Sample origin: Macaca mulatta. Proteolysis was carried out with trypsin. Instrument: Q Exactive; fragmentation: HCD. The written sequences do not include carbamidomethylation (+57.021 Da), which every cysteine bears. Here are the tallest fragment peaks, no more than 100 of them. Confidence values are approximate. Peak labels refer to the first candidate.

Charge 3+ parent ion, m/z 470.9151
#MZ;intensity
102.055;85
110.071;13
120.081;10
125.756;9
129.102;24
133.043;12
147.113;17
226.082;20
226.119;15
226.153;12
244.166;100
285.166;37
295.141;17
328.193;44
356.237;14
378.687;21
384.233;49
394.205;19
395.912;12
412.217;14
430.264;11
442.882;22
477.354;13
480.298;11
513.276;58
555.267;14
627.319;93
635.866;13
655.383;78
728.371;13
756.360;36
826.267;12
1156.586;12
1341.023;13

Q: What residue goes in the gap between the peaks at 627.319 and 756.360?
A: The two peaks differ by 129.041; this matches glutamate (E), residue mass 129.043.

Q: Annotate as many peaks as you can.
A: 102.055 (Imm-E), 129.102 (y1-H2O), 147.113 (y1), 226.119 (int. PQ), 226.153 (y2-H2O), 244.166 (y2), 285.166 (b2), 328.193 (y6^2), 356.237 (a3), 378.687 (b6^2), 384.233 (b3), 412.217 (int. PQSV), 430.264 (y4), 513.276 (b4), 627.319 (b5), 655.383 (y6), 728.371 (a6), 756.360 (b6)

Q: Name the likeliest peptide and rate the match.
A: RQVENEPQSVPK 0.99

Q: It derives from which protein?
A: Secretogranin-2 (SCG2, F6ZTY9), residues 119 to 130 (not unique: other genes encoding it, 1).